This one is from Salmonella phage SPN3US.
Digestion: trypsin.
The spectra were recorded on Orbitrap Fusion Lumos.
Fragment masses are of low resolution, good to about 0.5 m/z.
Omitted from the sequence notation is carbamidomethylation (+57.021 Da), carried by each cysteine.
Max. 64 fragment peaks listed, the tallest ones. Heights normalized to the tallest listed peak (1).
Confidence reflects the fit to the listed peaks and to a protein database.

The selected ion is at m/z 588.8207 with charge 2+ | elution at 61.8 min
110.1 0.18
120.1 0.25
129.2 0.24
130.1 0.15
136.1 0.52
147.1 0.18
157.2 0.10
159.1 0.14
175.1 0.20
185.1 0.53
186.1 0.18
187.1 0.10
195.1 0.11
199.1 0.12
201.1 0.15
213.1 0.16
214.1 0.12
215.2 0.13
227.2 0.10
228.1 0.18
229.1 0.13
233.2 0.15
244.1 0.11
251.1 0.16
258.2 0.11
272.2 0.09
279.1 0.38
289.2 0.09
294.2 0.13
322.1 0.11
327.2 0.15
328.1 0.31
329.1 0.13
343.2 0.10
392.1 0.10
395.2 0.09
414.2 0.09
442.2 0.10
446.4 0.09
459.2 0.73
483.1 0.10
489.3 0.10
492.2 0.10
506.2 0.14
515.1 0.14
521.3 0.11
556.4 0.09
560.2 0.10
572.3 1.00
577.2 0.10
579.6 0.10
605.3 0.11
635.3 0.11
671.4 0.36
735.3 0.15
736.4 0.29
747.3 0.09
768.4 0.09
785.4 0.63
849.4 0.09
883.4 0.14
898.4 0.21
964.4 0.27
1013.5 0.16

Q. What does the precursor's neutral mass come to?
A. Applying (m/z − 1.00728) × 2 yields 1175.627 Da.

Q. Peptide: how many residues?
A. A total of 10 residues.

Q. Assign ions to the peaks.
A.
157.2 y1-H2O
175.1 y1
251.1 a2
279.1 b2
289.2 y2
392.1 b3
442.2 y4-NH3
459.2 y4
506.2 b4
572.3 y5
579.6 precursor-H2O^2
605.3 b5
671.4 y6
768.4 y7-NH3
785.4 y7
898.4 y8
1013.5 y9

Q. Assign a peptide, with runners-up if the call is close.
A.
1. YDINVIGINR [99%]

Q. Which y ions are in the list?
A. y1, y2, y4, y5, y6, y7, y8 and y9.

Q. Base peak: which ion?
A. m/z 572.3 corresponds to y5, i.e. the last 5 residues (IGINR), charge 1+.

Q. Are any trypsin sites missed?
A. Missed sites: 0.